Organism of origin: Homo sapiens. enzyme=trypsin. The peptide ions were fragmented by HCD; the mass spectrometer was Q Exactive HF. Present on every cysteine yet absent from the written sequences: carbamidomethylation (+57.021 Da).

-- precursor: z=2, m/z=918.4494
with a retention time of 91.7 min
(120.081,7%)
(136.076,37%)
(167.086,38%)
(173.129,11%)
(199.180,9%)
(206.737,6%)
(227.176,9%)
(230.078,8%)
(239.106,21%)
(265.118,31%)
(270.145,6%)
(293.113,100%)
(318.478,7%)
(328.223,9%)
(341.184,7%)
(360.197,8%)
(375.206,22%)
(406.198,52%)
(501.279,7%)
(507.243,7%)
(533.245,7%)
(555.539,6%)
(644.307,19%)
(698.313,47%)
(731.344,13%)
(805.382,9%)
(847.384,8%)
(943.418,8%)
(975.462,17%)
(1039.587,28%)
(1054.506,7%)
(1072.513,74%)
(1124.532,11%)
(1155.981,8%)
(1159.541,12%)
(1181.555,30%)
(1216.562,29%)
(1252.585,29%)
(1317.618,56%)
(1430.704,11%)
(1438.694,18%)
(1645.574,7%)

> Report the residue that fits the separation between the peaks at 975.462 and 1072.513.
Observed 97.051, residue mass 97.053, matched to proline (P).

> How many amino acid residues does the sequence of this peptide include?
Its length is 17 residues.

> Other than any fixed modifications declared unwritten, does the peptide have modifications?
No modification to report.

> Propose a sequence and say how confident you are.
YELLTGSPPFSGPDPMK
Assignment confidence: very high

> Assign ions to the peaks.
120.08 [imm. F], 136.08 [imm. Y], 199.18 [internal LL-28], 227.18 [internal LL], 265.12 [a2], 293.11 [b2], 328.22 [internal LLT], 375.21 [y3], 406.20 [b3], 644.31 [y6], 731.34 [y7], 975.46 [y9], 1054.51 [y10-18], 1072.51 [y10], 1159.54 [y11], 1216.56 [y12], 1317.62 [y13], 1430.70 [y14]

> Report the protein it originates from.
cGMP-dependent protein kinase 1 (PRKG1, Q13976), residues 549 to 565.

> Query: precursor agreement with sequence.
The calculated m/z comes out at 918.4478, for an error of +1.7 ppm.

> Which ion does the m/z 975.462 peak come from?
The peak at m/z 975.462 comes from y9, that is, the last 9 residues (PFSGPDPMK), charge 1+.

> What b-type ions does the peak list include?
b2 and b3.